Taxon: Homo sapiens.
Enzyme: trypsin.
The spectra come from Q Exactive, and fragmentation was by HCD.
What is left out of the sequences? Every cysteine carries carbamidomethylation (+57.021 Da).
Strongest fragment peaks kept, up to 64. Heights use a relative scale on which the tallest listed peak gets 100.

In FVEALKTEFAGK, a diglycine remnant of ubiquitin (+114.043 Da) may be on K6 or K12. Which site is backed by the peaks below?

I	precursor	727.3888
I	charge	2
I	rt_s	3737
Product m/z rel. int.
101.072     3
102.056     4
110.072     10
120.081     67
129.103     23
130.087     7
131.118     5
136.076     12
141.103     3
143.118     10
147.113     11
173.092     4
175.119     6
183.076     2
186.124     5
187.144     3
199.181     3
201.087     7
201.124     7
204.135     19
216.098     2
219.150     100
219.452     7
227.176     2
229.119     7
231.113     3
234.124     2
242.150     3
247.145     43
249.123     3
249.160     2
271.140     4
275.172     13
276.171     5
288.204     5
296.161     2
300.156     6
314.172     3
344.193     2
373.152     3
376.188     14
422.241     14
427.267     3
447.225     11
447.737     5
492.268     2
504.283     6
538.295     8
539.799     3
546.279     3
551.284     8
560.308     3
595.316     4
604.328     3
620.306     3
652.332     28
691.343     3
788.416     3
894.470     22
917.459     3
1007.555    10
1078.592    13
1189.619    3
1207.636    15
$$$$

site: K6 | peptide: FVEALK[GG]TEFAGK. Checked against y2 at 204.135, y4 at 422.241 and y6 at 652.332: K6 fits, no fit for K12.

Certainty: near certain
Explained peaks: 102.056 Imm-E, 120.081 Imm-F, 129.103 y1-H2O, 130.087 y1-NH3, 147.113 y1, 173.092 EA-CO internal, 183.076 EA-H2O internal, 186.124 y2-H2O, 201.087 EA internal, 201.124 VE-CO internal, 204.135 y2, 219.150 a2, 229.119 VE internal, 247.145 b2, 275.172 y3, 296.161 EAL-H2O internal, 300.156 VEA internal, 314.172 EAL internal, 344.193 K[GG]T internal, 376.188 b3, 422.241 y4, 427.267 ALK[GG] internal, 447.225 b4, 447.737 y7^2, 504.283 y8^2, 539.799 y9^2, 551.284 y5, 560.308 b5, 595.316 y10-H2O^2, 620.306 K[GG]TEF internal, 652.332 y6, 894.470 y7, 1007.555 y8, 1078.592 y9, 1189.619 y10-H2O, 1207.636 y10